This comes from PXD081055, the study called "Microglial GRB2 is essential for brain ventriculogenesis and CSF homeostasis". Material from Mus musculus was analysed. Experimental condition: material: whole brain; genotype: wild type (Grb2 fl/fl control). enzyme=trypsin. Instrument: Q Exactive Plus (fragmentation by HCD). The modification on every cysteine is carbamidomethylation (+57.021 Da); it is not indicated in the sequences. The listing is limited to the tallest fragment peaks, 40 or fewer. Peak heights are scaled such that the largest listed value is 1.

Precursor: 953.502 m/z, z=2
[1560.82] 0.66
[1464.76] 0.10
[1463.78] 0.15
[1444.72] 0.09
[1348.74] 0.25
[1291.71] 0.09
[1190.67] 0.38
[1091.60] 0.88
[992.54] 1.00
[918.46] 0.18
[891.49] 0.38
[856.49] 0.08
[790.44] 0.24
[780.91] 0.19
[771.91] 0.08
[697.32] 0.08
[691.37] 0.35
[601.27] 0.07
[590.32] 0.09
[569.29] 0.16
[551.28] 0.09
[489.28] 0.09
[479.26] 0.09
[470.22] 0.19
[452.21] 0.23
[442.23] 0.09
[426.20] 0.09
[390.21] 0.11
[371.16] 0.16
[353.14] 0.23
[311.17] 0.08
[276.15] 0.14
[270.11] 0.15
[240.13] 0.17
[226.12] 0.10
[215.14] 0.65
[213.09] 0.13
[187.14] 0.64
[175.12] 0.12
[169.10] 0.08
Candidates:
#1 TIMPDGTVVTTVTTVQSR, probability 99%
PTMs: none; Elemental formula: C80H140N22O29S; Theoretical neutral mass: 1904.9877 Da; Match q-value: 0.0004; Residues whose order the peaks leave open: T1-I2, P4-D5, Q16-S17
Interpreted peaks: y9 at 992.54, y10 at 1091.60, y15 at 1560.82, b2 at 215.14, a2 at 187.14, y8 at 891.49, y11 at 1190.67, y6 at 691.37, y13 at 1348.74, y7 at 790.44, int(PDGTV) at 470.22, y15++ at 780.91, int(PDGT) at 371.16, int(PDGTVV) at 569.29, int(PDG) at 270.11, int(PD) at 213.09, y1 at 175.12, y3 at 390.21, y4 at 489.28, y12 at 1291.71, y5 at 590.32, y15-H2O++ at 771.91